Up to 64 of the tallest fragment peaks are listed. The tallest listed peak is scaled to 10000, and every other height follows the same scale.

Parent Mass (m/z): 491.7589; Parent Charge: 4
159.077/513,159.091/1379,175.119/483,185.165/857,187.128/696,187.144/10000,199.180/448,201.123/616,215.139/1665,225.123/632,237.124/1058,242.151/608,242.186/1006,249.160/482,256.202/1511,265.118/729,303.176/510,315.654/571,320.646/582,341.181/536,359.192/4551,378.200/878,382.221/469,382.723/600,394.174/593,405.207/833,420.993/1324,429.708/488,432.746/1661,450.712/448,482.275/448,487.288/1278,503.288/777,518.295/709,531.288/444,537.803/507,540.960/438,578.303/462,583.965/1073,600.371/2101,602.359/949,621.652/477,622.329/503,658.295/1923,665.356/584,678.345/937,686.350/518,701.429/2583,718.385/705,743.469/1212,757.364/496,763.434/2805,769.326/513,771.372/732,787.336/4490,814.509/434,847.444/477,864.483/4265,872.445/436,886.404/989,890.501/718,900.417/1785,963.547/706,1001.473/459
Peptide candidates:
* TLEREGWEVTYLKPDK, very strong, 99%
Molecular formula: C89H138N22O28
Mass error: +0.7 ppm
Backbone bonds with an ion: 9 of 15
Species: Aquifex aeolicus
Neutral mass: 1963.006 Da
Order taken from the database: E3-G6, W7-E8, P14-K16
Fragment annotation:
ion	m/z
y(3)	359.192
y(4)	487.288
y(5)	600.371
y(6)	763.434
y(6)^2	382.221
y(7)	864.483
y(7)^2	432.746
y(8)	963.547
y(8)^2	482.275
y(14)^3	583.965
y(15)^3	621.652
b(2)	215.139
b(6)	686.350
b(8)	1001.473
y(3)-18	341.181
a(2)	187.144
int. VT	201.123
int. TY-28	237.124
int. LK	242.186
int. TY	265.118
int. TYL	378.200
immonium W	159.091

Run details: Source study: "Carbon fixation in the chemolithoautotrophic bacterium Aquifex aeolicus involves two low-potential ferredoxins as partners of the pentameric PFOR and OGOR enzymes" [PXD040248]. The biological source of the sample is Aquifex aeolicus. Sample details: strain: VF5; material: cells; medium: SME mineral medium with H2/CO2 and thiosulfate; time: late exponential phase; extract: soluble fraction. The peptides come from proteins digested with trypsin. These are HCD spectra acquired on Q Exactive.